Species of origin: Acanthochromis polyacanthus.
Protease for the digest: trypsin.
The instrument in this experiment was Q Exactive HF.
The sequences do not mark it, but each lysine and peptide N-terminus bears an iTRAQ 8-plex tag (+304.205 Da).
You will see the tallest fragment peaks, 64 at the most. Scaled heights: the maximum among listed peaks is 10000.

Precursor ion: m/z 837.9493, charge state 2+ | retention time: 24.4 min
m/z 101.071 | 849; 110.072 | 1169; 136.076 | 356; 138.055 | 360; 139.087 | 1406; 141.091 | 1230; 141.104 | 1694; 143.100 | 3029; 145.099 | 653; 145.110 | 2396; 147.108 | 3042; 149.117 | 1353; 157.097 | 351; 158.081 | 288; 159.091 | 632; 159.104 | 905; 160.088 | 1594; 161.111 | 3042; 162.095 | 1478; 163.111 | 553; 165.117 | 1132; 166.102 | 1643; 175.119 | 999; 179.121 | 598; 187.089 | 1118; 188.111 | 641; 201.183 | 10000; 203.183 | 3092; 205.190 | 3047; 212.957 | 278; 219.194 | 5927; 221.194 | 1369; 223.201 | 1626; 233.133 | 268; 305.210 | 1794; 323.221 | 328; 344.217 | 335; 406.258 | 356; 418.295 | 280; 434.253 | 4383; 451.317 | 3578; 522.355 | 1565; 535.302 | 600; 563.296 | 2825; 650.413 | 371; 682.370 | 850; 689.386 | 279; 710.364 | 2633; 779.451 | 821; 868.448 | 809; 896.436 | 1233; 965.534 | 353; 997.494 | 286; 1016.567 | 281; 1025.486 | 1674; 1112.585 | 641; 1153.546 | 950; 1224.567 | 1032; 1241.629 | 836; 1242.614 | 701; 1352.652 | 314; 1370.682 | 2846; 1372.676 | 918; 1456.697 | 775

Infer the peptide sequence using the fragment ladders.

Since the precursor at m/z 837.9493 has charge 2+, its neutral mass is 1673.884 Da.

y series, C-terminal end first, starting from the mass of water plus a proton (19.018):
y1 451.317: +432.299 = K(+304.21)
y2 522.355: +71.038 = A
y3 650.413: +128.058 = Q
y4 779.451: +129.038 = E
y5 965.534: +186.083 = W
y6 1112.585: +147.051 = F
y7 1241.629: +129.044 = E
Mass difference, last y ion to MH+: 433.26 = E with the terminal +304.21

The b-ion series, read from the N-terminus, with a start of 1.007 (one proton):
b1 434.253: +433.246 = E with the terminal +304.21
b2 563.296: +129.043 = E
b3 710.364: +147.068 = F
b4 896.436: +186.072 = W
b5 1025.486: +129.050 = E
b6 1153.546: +128.060 = Q
b7 1224.567: +71.021 = A
Spacing between the final b ion and MH+ minus water: 432.31 = K(+304.21)

The matched sequence, EEFWEQAK, has a theoretical mass of 1673.887 Da.

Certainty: almost certain
Peak assignments: b1 434.253 | y1 451.317 | b2 563.296 | b3 710.364 | tag ion 305.210 | b5 1025.486 | y2 522.355 | b4 896.436 | b7 1224.567 | b6 1153.546 | a3 682.370 | imm. Q 101.071 | y7 1241.629 | y4 779.451 | a4 868.448 | y6 1112.585 | imm. W 159.091 | a2 535.302 | y3 650.413 | a1 406.258 | y5 965.534 | a5 997.494